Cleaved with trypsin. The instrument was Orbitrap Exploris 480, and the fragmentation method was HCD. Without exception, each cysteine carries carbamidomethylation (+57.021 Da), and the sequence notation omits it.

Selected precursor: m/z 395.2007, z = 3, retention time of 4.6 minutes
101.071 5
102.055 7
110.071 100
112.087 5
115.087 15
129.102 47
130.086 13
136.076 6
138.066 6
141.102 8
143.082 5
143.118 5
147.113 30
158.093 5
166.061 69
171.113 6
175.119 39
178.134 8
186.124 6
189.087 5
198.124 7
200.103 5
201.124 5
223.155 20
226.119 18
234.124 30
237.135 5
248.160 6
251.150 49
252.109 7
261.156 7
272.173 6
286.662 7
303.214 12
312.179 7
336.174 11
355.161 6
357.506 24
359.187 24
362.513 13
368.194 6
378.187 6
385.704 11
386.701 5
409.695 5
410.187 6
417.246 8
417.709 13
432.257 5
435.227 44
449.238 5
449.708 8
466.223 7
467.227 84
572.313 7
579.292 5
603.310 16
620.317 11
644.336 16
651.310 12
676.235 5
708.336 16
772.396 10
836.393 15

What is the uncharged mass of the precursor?
1182.580 Da, where the mass equals 3 times (m/z − 1.00728).

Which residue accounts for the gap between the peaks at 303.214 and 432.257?
A residue mass of 129.043, that of glutamate (E), matches the observed gap of 129.043.

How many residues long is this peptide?
A total of 9 residues.

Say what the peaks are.
imm(Q) = 101.071 | imm(E) = 102.055 | imm(H) = 110.071 | imm(R-NH3) = 112.087 | y1-NH3 = 158.093 | y1 = 175.119 | a2 = 223.155 | b2 = 251.150 | y2 = 303.214 | int PQE = 355.161 | y8(3+) = 357.506 | y6-H2O(2+) = 409.695 | y6-NH3(2+) = 410.187 | y3 = 432.257 | y7-CH4SO(2+) = 435.227 | y7(2+) = 467.227 | y4 = 579.292 | y5-CH4SO = 644.336 | y5 = 708.336 | y6-CH4SO = 772.396 | y6 = 836.393

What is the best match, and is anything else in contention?
IHPQEM[Oxidation]EKR - 99%